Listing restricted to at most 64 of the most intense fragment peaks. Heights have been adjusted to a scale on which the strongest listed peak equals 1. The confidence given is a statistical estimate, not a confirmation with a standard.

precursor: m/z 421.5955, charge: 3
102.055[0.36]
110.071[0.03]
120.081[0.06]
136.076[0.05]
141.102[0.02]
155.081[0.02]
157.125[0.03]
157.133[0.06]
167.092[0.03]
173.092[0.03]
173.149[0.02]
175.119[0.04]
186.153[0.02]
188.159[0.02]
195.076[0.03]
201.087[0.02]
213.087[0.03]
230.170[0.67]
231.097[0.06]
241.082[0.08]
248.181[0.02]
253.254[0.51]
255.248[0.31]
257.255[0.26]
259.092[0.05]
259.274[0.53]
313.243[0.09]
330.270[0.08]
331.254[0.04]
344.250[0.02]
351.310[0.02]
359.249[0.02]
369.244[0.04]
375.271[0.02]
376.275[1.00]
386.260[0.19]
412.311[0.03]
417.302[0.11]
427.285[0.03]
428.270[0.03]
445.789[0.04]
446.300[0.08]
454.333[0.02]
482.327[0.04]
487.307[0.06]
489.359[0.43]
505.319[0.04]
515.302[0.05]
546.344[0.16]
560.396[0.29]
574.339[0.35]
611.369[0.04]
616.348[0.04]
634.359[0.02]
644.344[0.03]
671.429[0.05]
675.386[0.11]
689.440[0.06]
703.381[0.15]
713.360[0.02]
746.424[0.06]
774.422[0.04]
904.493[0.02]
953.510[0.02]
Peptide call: SK(tmt)EEAIK(tmt)
P(correct): 45%
Next best: SK(tmt)EEALK(tmt) 45%
Mass alone cannot separate the I and L versions.
Neutral mass: 1261.765 Da
Assigned peaks (first sequence):
102.055  imm(E)
230.170  cleaved tag
359.249  y1-NH3
376.275  y1
417.302  a2
427.285  b2-H2O
428.270  b2-NH3
489.359  y2
546.344  a3
560.396  y3
574.339  b3
616.348  internal-K(tmt)EE
671.429  y4-H2O
675.386  a4
689.440  y4
703.381  b4
746.424  a5
774.422  b5

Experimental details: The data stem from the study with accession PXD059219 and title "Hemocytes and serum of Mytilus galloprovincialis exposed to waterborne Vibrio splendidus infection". Sample from Mytilus galloprovincialis. Sample conditions: run type: fraction series; material: hemocytes; tmt mix: 5 control and 5 Vibrio splendidus infected pools; fraction: high pH fraction 3. The peptides come from proteins digested with trypsin. Measurements were performed with LTQ Orbitrap Elite as the instrument.